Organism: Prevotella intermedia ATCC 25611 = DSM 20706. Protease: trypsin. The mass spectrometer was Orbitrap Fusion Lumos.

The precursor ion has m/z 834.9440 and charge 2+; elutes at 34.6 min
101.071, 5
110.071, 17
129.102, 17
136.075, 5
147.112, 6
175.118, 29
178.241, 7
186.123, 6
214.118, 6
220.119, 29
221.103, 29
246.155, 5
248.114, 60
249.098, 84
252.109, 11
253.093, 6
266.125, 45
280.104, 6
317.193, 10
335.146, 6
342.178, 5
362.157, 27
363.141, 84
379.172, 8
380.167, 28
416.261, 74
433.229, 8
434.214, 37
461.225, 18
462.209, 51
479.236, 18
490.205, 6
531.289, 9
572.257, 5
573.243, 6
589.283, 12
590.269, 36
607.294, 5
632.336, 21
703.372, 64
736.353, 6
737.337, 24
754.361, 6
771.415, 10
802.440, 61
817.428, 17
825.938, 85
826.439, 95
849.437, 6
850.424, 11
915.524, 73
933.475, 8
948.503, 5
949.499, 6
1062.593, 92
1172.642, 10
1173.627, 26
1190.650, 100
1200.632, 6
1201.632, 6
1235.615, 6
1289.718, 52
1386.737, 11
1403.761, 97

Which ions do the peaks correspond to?
175.118 [y1 +R], 246.155 [y2 +A], 317.193 [y3 +A], 416.261 [y4 +V], 531.289 [y5 +D], 632.336 [y6 +T], 703.372 [y7 +A], 802.440 [y8 +V], 915.524 [y9 +L], 1062.593 [y10 +F], 1190.650 [y11 +Q], 1289.718 [y12 +V], 1403.761 [y13 +N], 266.125 [b2 +QH], 380.167 [b3 +N], 479.236 [b4 +V], 607.294 [b5 +Q], 754.361 [b6 +F], 1172.642 [y11-H2O], 1173.627 [y11-NH3], 1386.737 [y13-NH3], 248.114 [b2-H2O], 249.098 [b2-NH3], 362.157 [b3-H2O], 363.141 [b3-NH3], 461.225 [b4-H2O], 462.209 [b4-NH3], 589.283 [b5-H2O], 590.269 [b5-NH3], 736.353 [b6-H2O], 737.337 [b6-NH3], 849.437 [b7-H2O], 850.424 [b7-NH3], 948.503 [b8-H2O], 1235.615 [b11-H2O], 101.071 [a1], 825.938 [parent-H2O++], 186.123 [int(NV-CO)], 214.118 [int(NV)], 252.109 [int(HN)], 342.178 [int(NVQ)], 110.071 [immonium H], 826.439 [parent-H2O++ iso1], 949.499 [b8-H2O iso1]

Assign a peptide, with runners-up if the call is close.
QHNVQFLVATDVAAR
ID confidence: 99%
Alternative assignments: -

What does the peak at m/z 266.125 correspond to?
That's b2 at m/z 266.125, in other words the first 2 residues (QH), charge 1+.

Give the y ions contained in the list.
y1, y2, y3, y4, y5, y6, y7, y8, y9, y10, y11, y12 and y13.

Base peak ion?
The peak at m/z 1190.650 is the ion y11, which here means the last 11 residues (QFLVATDVAAR), charge 1+.

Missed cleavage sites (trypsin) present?
There are none.